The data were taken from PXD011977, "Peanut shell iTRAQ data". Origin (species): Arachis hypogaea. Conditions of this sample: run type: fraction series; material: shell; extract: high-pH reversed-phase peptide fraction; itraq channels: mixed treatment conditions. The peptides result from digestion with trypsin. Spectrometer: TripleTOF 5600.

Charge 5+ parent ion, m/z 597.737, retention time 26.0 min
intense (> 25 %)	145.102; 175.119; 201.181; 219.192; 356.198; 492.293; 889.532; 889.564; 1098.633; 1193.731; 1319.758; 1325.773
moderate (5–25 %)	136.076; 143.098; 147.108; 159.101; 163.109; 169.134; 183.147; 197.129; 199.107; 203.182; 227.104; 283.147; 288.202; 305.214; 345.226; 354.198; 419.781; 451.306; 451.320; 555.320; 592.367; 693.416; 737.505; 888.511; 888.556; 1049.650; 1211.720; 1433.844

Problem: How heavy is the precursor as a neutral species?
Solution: 2983.649 Da [(m/z − 1.00728) × 5].

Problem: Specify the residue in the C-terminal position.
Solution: Residue: lysine (K).

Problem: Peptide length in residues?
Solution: 17 residues in total.

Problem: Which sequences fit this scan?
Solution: [+304.2054]-K[+304.2054]TMEINPENPIMEELRK[+304.2054] - 0.99

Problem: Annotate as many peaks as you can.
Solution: 451.320 = y1 +K[+304.2054], 555.320 = y6++, 1319.758 = y8 +PI, 737.505 = b1 +[+304.2054]-K[+304.2054], 419.781 = b2++ +T, 1098.633 = b4 +ME, 1211.720 = b5 +I, 1325.773 = b6 +N, 1193.731 = b5-H2O, 305.214 = whole tag

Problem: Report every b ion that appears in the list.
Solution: b1, b2, b4, b5 and b6.

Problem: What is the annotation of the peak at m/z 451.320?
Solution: m/z 451.320: y1, the last residue (K), charge 1+.

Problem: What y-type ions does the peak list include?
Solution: y1, y6 and y8.